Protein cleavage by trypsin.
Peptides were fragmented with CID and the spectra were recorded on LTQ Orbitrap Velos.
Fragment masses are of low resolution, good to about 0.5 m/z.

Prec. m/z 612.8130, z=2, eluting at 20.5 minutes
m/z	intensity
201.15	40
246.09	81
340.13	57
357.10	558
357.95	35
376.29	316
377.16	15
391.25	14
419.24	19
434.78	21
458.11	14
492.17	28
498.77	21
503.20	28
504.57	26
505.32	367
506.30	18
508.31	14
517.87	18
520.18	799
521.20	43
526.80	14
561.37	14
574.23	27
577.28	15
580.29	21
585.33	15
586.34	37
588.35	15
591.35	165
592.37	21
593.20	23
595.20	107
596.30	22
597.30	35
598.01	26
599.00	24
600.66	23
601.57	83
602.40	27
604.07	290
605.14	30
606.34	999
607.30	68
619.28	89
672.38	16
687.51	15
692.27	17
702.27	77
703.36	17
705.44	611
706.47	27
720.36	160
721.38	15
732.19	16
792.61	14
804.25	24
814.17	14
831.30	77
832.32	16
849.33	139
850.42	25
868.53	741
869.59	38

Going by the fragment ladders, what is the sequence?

Precursor m/z 612.8130 at 2+ works out to 1223.611 Da neutral mass.

y series | from C-terminus | start H2O + H+ (19.018):
y1 376.29: +357.27 = K(+229.16)
y2 505.32: +129.03 = E
y3 606.34: +101.02 = T
y4 705.44: +99.10 = V
y5 868.53: +163.09 = Y
The last y ion falls 356.09 short of MH+, which corresponds to possibly C(+125.05) + Q

b-ion ladder, read starting at the N-terminus, from a single proton (1.007):
b2 357.10: +356.09 = possibly C(+125.05) + Q
b3 520.18: +163.08 = Y
b4 619.28: +99.10 = V
b5 720.36: +101.08 = T
b6 849.33: +128.97 = E
The whole peptide (MH+ - H2O) lies 357.28 above the last b ion, matching K(+229.16)

Reading, N- to C-terminus: (356.09 Da)YVTEK(+229.16) (unresolved stretches are given as masses).

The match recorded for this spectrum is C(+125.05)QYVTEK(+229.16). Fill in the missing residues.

- C(+125.05)Q: calculated 356.115, observed 356.09
Peptide mass: 1223.606 Da (calculated).

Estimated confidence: near certain, 99%
Peak assignments:
  376.29 y1
  505.32 y2
  606.34 y3
  705.44 y4
  868.53 y5
  434.78 y5^2
  498.77 y6^2
  357.10 b2
  520.18 b3
  619.28 b4
  720.36 b5
  849.33 b6
  340.13 b2-NH3
  503.20 b3-NH3
  702.27 b5-H2O
  831.30 b6-H2O
  201.15 a1
  492.17 a3
  591.35 a4
  604.07 prec-H2O^2
  357.95 b2 M+1
  377.16 y1 M+1
  506.30 y2 M+1
  521.20 b3 M+1
  607.30 y3 M+1
  706.47 y4 M+1
  721.38 b5 M+1
  869.59 y5 M+1